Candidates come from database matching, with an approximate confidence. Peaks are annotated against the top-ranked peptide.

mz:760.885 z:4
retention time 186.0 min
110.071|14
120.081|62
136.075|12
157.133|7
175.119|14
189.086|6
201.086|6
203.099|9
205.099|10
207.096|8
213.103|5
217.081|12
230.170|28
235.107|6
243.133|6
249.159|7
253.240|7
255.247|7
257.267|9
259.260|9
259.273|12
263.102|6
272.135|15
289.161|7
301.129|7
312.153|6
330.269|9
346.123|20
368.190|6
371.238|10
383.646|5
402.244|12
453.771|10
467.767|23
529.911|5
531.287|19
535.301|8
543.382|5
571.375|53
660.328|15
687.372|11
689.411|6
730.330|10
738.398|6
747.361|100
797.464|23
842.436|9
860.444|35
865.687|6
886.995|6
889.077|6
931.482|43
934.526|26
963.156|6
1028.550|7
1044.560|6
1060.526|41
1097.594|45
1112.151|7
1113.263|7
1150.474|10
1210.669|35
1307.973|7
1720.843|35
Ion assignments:
* 110.07 = imm(H)
* 120.08 = imm(F)
* 136.08 = imm(Y)
* 175.12 = y1
* 189.09 = SE-CO internal
* 201.09 = EA internal
* 217.08 = SE internal
* 230.17 = cleaved tag
* 235.11 = DF-CO internal
* 243.13 = LE internal
* 263.10 = DF internal
* 272.14 = y2-NH3
* 289.16 = y2
* 301.13 = HY internal
* 346.12 = SEE internal
* 402.24 = y3
* 467.77 = b6(2+)
* 531.29 = y4
* 543.38 = a3
* 571.38 = b3
* 660.33 = y5
* 687.37 = b9(2+)
* 730.33 = y6-NH3
* 747.36 = y6
* 797.46 = b5
* 842.44 = y7-H2O
* 860.44 = y7
* 931.48 = y8
* 934.53 = b6
* 1060.53 = y9
* 1097.59 = b7
* 1210.67 = b8
* 1720.84 = b12
Assignment: NVK[TMT6plex]PEHYLYTMDFLEAISEELNR
Conf.: 99%
Lower-ranked matches: none
Modified residues: a TMT 6/10/11-plex tag on K3 | Explained intensity: 77% | Precursor neutral mass: 3039.511 Da | Order not fixed by the main ion series: N1-K3, P4-E5, T10-D12, F13-L14

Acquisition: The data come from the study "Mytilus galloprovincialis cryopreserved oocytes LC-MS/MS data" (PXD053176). organism=Mytilus galloprovincialis. Recorded for this sample: material: oocytes; multiplexed conditions: seawater control, DMSO 1.5 M, ethylene glycol 1.5 M, each cryoprotectant with flash freezing or monitored slow freezing; fraction: 5. Proteins were digested with trypsin. The instrument was LTQ Orbitrap Elite.